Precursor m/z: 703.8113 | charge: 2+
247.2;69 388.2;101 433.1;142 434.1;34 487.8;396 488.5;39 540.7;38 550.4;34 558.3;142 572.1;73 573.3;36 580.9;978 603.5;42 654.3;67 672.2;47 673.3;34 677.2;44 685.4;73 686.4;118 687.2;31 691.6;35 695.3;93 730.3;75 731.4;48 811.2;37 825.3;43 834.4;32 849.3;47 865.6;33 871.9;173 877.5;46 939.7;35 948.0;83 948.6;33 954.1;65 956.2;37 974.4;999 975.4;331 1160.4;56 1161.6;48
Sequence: VFWPM[+15.9949]GDGPNDR
ID confidence: near certain
Not ruled out: none found
Elemental formula: C62H87N17O19S
Calculated monoisotopic mass: 1405.6085 Da
Precursor error: -0.3 ppm
Share of listed intensity explained: 69%
Bonds covered: 5 of 11
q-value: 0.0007
From protein: Voltage-dependent potassium channel beta subunit (HNR31_002910, A0A7W0BZZ3)
Position in protein: 81-92
Taxon: Thermaerobacillus caldiproteolyticus
Measured neutral mass: 1405.608 Da
Order not fixed by the main ion series: P4-M5, G6-D7, G8-R12
Annotation: 247.2 -> b2, 433.1 -> b3, 434.1 -> b3 13C, 487.8 -> y9++, 558.3 -> y5, 580.9 -> y10++, 654.3 -> y11++, 677.2 -> b5, 730.3 -> y7, 849.3 -> b7, 974.4 -> y9, 975.4 -> y9 13C, 1160.4 -> y10

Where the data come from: The biological material was derived from Thermaerobacillus caldiproteolyticus. Culture supernatant after 12 h at 55°C in casein medium; proteins precipitated with TCA/acetone, denatured in guanidine-HCl, reduced, alkylated, trypsin digested, ZipTip C18 desalted; LC-MS/MS on LTQ Orbitrap Elite. Proteolytic enzyme: trypsin. Instrument used: LTQ Orbitrap Elite. Fragmentation used: CID. Low-resolution MS/MS; allow 0.5 m/z on fragment masses.